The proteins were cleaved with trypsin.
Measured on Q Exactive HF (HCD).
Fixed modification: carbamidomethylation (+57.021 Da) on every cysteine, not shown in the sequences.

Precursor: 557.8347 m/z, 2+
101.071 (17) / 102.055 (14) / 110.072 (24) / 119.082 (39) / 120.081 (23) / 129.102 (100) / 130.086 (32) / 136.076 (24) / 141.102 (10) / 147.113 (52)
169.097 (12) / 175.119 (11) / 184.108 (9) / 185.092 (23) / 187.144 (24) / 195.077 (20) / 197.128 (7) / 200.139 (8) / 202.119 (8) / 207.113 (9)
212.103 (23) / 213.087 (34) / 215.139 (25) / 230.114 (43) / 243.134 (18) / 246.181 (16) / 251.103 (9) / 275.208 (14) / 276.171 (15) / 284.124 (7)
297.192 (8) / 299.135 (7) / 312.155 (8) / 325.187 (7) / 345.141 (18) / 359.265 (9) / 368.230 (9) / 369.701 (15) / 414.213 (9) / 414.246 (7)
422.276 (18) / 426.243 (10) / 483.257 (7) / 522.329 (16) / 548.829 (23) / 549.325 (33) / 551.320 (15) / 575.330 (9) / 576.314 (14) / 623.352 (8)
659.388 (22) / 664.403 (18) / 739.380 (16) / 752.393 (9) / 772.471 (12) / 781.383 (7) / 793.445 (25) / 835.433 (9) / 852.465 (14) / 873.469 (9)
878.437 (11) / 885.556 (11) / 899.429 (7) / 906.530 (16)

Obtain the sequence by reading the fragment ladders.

The precursor appears at m/z 557.8347 with charge 2+; its neutral mass is 1113.655 Da.

y-ion series, C-terminus onward, starting at 19.018 (water plus a proton):
y1 147.113: +128.095 = K
y2 246.181: +99.068 = V
y3 359.265: +113.084 = L/I
y4 522.329: +163.064 = Y
y5 659.388: +137.059 = H
y6 772.471: +113.083 = L/I
y7 885.556: +113.085 = L/I
Delta mass, final y ion to intact peptide (MH+): 229.11 = tentatively Q + T, order unknown

Putting the steps together: <229.11>LLHYLVK. This is not a full sequence. L stands for leucine or isoleucine, which have the same mass.

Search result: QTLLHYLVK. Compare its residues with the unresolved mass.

229.11 Da is QT, whose residues add up to 229.106.
Peptide mass: 1113.655 Da (calculated).

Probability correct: 99%
Annotation: [(129.102, "y1-18"), (147.113, "y1"), (230.114, "b2"), (213.087, "b2-17"), (549.325, "precursor-17^2"), (130.086, "y1-17"), (215.139, "internal-TL"), (187.144, "internal-TL-28"), (110.072, "imm H"), (136.076, "imm Y"), (548.829, "precursor-18^2"), (212.103, "b2-18"), (659.388, "y5"), (101.071, "a1"), (739.380, "b6-17"), (522.329, "y4"), (246.181, "y2"), (369.701, "b6-18^2"), (576.314, "b5-17"), (852.465, "b7-17"), (772.471, "y6"), (885.556, "y7"), (426.243, "b7-18^2"), (575.330, "b5-18"), (414.213, "internal-LHY"), (359.265, "y3"), (202.119, "a2"), (197.128, "internal-TL-18"), (325.187, "b3-18")]
Apparently also in the isolation window: TQDPAKAPNSPDVLEIEFKK, charge 4, m/z 557.55; its peaks: y2 275.208, b3 345.141, y3 422.276, y4 551.320, y5 664.403, y6 793.445, y7 906.530